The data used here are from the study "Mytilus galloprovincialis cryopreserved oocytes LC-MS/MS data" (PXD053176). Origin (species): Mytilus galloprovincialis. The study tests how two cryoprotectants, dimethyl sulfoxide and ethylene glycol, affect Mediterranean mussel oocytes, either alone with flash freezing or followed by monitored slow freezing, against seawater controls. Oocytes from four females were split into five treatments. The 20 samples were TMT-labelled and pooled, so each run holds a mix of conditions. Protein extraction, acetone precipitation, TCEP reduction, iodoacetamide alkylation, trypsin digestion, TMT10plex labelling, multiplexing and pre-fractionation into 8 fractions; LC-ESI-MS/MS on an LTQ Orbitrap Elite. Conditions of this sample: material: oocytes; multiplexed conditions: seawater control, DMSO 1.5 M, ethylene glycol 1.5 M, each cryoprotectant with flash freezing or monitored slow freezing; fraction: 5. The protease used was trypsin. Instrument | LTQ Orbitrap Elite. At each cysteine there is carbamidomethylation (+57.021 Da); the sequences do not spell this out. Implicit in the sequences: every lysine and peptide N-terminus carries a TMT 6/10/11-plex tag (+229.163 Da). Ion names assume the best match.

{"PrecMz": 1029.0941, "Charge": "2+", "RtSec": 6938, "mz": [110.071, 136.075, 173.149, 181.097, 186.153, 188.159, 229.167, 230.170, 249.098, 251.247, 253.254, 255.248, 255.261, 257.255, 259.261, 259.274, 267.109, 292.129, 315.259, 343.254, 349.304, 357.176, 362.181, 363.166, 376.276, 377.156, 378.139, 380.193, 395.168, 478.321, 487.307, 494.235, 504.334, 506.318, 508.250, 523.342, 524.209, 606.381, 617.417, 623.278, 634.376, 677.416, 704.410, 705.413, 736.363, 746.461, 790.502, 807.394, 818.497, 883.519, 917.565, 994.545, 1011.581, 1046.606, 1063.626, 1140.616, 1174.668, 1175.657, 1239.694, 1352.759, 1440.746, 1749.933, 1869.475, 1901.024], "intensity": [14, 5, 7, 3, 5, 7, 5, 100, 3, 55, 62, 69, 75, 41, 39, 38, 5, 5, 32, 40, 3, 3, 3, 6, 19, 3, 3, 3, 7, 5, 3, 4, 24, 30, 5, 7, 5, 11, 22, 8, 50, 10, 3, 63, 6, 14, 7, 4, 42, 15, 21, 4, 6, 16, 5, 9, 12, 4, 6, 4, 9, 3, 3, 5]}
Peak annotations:
- 376.276: y1 +K
- 504.334: y2 +Q
- 617.417: y3 +I
- 746.461: y4 +E
- 883.519: y5 +H
- 1011.581: y6 +Q
- 1140.616: y7 +E
- 1239.694: y8 +V
- 343.254: b1 +L
- 506.318: b2 +Y
- 634.376: b3 +Q
- 705.413: b4 +A
- 818.497: b5 +I
- 917.565: b6 +V
- 1046.606: b7 +E
- 1174.668: b8 +Q
- 487.307: y2-17
- 994.545: y6-17
- 315.259: a1
- 478.321: a2
- 606.381: a3
- 677.416: a4
- 790.502: a5
- 249.098: internal HE-18
- 267.109: internal HE
- 292.129: internal YQ
- 357.176: internal VEQ
- 362.181: internal HEI-18
- 363.166: internal YQA
- 377.156: internal EQH-18
- 380.193: internal HEI
- 395.168: internal EQH
- 494.235: internal VEQH
- 508.250: internal QHEI
- 524.209: internal EQHE
- 110.071: immonium H
- 136.075: immonium Y
- 230.170: whole tag
ID: LYQAIVEQHEIQK (0.99)
PTMs: only the fixed ones; Calculated monoisotopic mass: 2056.1723 Da; Precursor error: +0.7 ppm; Explained intensity: 57%; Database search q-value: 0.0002; Species: Mytilus galloprovincialis; Measured neutral mass: 2056.174 Da